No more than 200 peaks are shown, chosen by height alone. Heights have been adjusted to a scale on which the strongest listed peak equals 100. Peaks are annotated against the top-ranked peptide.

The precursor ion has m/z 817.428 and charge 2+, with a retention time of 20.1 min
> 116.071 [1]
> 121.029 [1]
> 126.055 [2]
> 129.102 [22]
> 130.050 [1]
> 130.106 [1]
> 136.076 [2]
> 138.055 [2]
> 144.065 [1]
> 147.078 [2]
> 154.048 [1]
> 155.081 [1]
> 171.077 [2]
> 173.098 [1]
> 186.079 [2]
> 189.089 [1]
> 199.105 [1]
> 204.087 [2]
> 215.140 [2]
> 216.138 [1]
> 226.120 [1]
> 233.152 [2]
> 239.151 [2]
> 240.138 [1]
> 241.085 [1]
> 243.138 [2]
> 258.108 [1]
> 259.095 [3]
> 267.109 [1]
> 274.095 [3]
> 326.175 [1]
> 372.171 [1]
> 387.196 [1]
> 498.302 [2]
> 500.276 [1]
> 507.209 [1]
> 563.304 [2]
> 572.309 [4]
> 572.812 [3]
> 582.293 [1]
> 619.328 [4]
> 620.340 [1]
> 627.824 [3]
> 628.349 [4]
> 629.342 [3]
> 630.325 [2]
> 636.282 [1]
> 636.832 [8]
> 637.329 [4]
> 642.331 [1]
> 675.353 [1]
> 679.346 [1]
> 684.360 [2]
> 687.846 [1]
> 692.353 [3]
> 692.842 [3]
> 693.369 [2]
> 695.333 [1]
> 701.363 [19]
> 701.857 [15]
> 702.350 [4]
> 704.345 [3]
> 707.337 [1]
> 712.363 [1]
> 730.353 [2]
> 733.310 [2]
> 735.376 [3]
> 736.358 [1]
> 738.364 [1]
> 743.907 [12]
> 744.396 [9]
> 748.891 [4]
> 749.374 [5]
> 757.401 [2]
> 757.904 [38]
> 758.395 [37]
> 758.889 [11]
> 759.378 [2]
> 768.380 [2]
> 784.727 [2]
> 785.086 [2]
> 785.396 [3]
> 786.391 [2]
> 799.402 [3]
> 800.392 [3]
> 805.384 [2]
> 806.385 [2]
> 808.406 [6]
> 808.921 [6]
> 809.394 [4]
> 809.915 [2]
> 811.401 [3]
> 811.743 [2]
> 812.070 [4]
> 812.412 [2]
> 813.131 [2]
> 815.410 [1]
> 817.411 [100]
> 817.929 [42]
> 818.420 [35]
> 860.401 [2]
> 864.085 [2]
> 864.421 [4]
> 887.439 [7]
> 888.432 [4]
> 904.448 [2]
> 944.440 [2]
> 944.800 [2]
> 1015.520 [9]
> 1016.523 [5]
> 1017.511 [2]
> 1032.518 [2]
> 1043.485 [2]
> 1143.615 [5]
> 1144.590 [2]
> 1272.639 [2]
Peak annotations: 233.152 = y2, 619.328 = y5, 498.302 = b4, 629.342 = b5, 758.395 = b6, 887.439 = b7, 1015.520 = b8, 1143.615 = b9, 572.309 = b9(2+), 1272.639 = b10, 636.832 = b10(2+), 701.363 = b11(2+), 757.904 = b12(2+), 215.140 = y2-18, 759.378 = y12-17(2+), 239.151 = b2-17, 563.304 = b9-18(2+), 627.824 = b10-18(2+), 692.353 = b11-18(2+), 692.842 = b11-17(2+), 748.891 = b12-18(2+), 749.374 = b12-17(2+), 808.406 = precursor-18(2+), 808.921 = precursor-17(2+), 572.812 = b9(2+) isotope, 637.329 = b10(2+) isotope, 1016.523 = b8 isotope
Best match: VRELMEEKKEEIT (0.99)
Modifications: none
Calculated monoisotopic mass: 1632.8393 Da
Backbone bonds with an ion: 9 of 12
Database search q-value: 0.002
Species: Homo sapiens
Order taken from the database: V1-L4

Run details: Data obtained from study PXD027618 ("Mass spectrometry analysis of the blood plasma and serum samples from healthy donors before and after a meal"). Organism: Homo sapiens. Which protease was used? None; the peptides were measured undigested. Data acquired on Q Exactive HF.